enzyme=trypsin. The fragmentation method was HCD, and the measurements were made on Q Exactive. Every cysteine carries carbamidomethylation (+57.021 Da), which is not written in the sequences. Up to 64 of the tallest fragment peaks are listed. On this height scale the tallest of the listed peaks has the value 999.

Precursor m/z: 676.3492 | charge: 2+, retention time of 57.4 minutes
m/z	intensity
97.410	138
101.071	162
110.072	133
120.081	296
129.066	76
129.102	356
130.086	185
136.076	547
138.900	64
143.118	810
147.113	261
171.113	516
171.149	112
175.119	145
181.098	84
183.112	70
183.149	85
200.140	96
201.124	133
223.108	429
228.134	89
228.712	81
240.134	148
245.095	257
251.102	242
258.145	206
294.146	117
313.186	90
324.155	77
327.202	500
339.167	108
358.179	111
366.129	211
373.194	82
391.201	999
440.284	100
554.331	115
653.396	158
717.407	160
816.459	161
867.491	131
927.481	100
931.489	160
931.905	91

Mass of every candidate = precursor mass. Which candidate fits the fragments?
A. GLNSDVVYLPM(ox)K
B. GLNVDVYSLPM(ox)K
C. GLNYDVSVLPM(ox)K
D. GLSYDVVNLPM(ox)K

Choose D, GLSYDVVNLPM(ox)K. b and y ions matched in the spectrum: 4 for A, 4 for B, 4 for C and 8 for D.

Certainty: 0.99
Assigned peaks:
y1-H2O: 129.102
y1-NH3: 130.086
imm Y: 136.076
a2: 143.118
y1: 147.113
b2: 171.113
internal-LS-H2O: 183.112
internal-NL-CO: 200.140
internal-LS: 201.124
internal-SY-CO: 223.108
internal-NL: 228.134
b3-H2O: 240.134
internal-PM(ox): 245.095
internal-SY: 251.102
b3: 258.145
y2: 294.146
internal-VVN: 313.186
y3-CH4SO: 327.202
internal-LPM(ox): 358.179
internal-SYD: 366.129
y3: 391.201
y4-CH4SO: 440.284
y5-CH4SO: 554.331
y6-CH4SO: 653.396
y6: 717.407
y7: 816.459
y8-CH4SO: 867.491
y8: 931.489